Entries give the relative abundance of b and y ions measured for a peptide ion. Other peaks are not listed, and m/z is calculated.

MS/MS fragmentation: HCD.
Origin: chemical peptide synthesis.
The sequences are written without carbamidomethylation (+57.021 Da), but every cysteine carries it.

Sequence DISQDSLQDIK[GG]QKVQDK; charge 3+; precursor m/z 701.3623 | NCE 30
147.113,4 y1
229.118,26 b2
262.140,8 y2
316.150,7 b3
390.198,9 y3
444.209,2 b4
489.267,9 y4
494.283,5 y7^2+
550.825,5 y8^2+
559.236,3 b5
608.338,8 y9^2+
617.362,6 y5
672.367,10 y10^2+
728.910,11 y11^2+
745.420,6 y6
772.426,25 y12^2+
807.410,3 b13^2+
829.939,56 y13^2+
887.411,2 b8
893.968,13 y14^2+
920.974,2 b15^2+
937.484,100 y15^2+
987.558,12 y7
1100.642,6 y8
1215.669,8 y9
1343.728,4 y10

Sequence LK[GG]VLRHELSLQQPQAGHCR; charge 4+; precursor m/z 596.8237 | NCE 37
175.119,16 y1
236.608,6 y3^2+
265.119,6 y4^2+
300.637,5 y5^2+
335.150,13 y2
356.229,6 b2
413.193,28 y7^2+
431.275,8 b6^2+
455.298,6 b3
472.209,12 y3
477.953,3 b11^3+
495.796,40 b7^2+
529.230,45 y4
552.338,34 b8^2+
595.854,86 b9^2+
600.267,83 y5
652.396,32 b10^2+
716.425,36 b11^2+
724.483,9 b5
728.326,27 y6
780.454,11 b12^2+
825.378,100 y7
861.542,7 b6
953.437,9 y8
990.584,9 b7
1103.668,4 b8
1190.700,3 b9
1303.784,4 b10

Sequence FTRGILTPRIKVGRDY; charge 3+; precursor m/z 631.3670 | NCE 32
182.081,54 y1
249.123,23 b2
297.108,15 y2
405.224,31 b3
510.231,15 y4
521.811,85 b9^2+
552.320,38 y9^2+
575.330,15 b5
578.353,8 b10^2+
602.844,23 y10^2+
609.299,31 y5
642.401,15 b11^2+
659.385,38 y11^2+
688.414,23 b6
715.928,15 y12^2+
720.446,8 b13^2+
737.394,23 y6
744.438,100 y13^2+
789.462,23 b7
850.478,38 y7

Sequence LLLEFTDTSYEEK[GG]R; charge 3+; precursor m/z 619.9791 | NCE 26
175.119,5 y1
227.175,53 b2
340.259,7 b3
417.257,8 y2
419.706,7 y5^2+
463.222,4 y6^2+
469.302,4 b4
513.746,4 y7^2+
546.299,13 y3
571.260,5 y8^2+
616.370,2 b5
621.784,13 y9^2+
675.342,24 y4
695.318,48 y10^2+
759.839,32 y11^2+
816.381,100 y12^2+
832.445,2 b7
838.405,19 y5
872.923,15 y13^2+
925.437,17 y6
933.493,1 b8
1020.525,1 b9
1026.485,11 y7
1141.512,9 y8
1242.560,8 y9
1389.628,4 y10

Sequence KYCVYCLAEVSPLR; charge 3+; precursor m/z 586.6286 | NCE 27
175.119,6 y1
193.132,6 y3^2+
236.648,9 y4^2+
286.182,3 y5^2+
288.203,2 y2
357.668,5 b5^2+
385.256,31 y3
437.683,23 b6^2+
452.196,3 b3
472.288,87 y4
494.225,7 b7^2+
529.744,6 b8^2+
551.265,17 b4
571.356,83 y5
594.265,4 b9^2+
700.399,100 y6
714.328,29 b5
771.436,64 y7
874.359,53 b6
884.520,14 y8
987.443,40 b7
1044.551,3 y9
1058.480,16 b8
1187.522,21 b9

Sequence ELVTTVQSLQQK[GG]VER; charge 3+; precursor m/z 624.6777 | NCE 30
175.119,28 y1
243.134,90 b2
304.162,32 y2
342.202,12 b3
403.230,27 y3
451.246,8 y6^2+
507.788,7 y7^2+
551.304,8 y8^2+
615.333,55 y9^2+
645.368,40 y4
664.868,72 y10^2+
715.392,48 y11^2+
765.915,85 y12^2+
773.426,60 y5
815.450,45 y13^2+
901.485,82 y6
1014.569,32 y7
1101.601,100 y8
1229.660,47 y9
1328.728,10 y10

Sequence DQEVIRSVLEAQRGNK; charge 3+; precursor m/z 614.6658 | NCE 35
147.113,32 y1
244.093,38 b2
261.156,3 y2
318.177,2 y3
337.191,6 y6^2+
371.198,3 b6^2+
373.135,15 b3
401.712,3 y7^2+
414.714,4 b7^2+
458.254,6 y8^2+
472.204,4 b4
585.312,7 b10^2+
602.337,10 y5
620.830,6 b11^2+
629.355,10 y11^2+
673.374,24 y6
685.897,30 y12^2+
735.431,52 y13^2+
741.389,4 b6
799.952,100 y14^2+
802.417,32 y7
828.421,9 b7
848.442,8 b15^2+
915.501,16 y8
927.489,11 b8
1101.601,3 y10

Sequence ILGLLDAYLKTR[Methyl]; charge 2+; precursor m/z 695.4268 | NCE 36
189.135,27 y1
227.175,34 b2
284.197,82 b3
290.182,7 y2
383.235,5 y6^2+
397.281,7 b4
418.277,8 y3
440.748,6 y7^2+
497.290,18 y8^2+
531.361,15 y4
582.343,18 y10^2+
638.885,6 y11^2+
694.425,24 y5
765.462,49 y6
880.489,100 y7
993.573,85 y8
1106.657,7 y9
1163.678,90 y10

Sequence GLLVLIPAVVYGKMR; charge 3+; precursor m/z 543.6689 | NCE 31
171.113,10 b2
175.119,3 y1
284.197,22 b3
383.265,5 b4
426.742,2 y7^2+
462.260,2 y8^2+
491.276,4 y4
510.787,100 y9^2+
567.329,18 y10^2+
623.871,11 y11^2+
654.339,9 y5
673.405,7 y12^2+
729.947,5 y13^2+
753.408,10 y6
852.476,4 y7
923.513,4 y8
1020.566,34 y9
1133.650,1 y10